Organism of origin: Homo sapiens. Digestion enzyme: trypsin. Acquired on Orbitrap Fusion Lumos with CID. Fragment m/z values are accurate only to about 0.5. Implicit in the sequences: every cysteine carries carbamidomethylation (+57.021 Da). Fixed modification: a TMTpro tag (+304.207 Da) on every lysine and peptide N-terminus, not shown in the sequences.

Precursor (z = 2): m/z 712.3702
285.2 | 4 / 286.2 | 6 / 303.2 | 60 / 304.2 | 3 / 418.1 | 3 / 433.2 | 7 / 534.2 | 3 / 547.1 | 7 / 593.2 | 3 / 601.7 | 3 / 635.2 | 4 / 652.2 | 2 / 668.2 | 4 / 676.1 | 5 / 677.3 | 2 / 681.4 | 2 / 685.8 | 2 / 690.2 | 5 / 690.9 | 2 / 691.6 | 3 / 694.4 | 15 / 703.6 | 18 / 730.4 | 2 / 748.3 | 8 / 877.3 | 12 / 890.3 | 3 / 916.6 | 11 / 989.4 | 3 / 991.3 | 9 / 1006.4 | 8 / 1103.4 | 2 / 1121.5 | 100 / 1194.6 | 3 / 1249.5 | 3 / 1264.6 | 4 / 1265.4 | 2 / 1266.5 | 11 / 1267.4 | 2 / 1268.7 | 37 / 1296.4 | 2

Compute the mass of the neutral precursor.
A neutral mass of 1422.726 Da follows from (m/z − 1.00728) × 2.

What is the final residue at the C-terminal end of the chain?
That is arginine (R).

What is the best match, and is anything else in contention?
QTTIEEDQR
Confidence in the match: very high

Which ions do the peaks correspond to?
303.2 [y_2], 418.1 [y_3], 547.1 [y_4], 676.1 [y_5], 890.3 [y_7], 991.3 [y_8], 433.2 [b_1], 534.2 [b_2], 635.2 [b_3], 748.3 [b_4], 877.3 [b_5], 1006.4 [b_6], 1121.5 [b_7], 1249.5 [b_8], 285.2 [y_2-H2O], 286.2 [y_2-NH3], 730.4 [b_4-H2O], 989.4 [b_6-NH3], 1103.4 [b_7-H2O], 703.6 [prec-H2O(2+)], 677.3 [y_5 isotope]

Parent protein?
Titin (TTN, Q8WZ42), residues 32909 to 32917.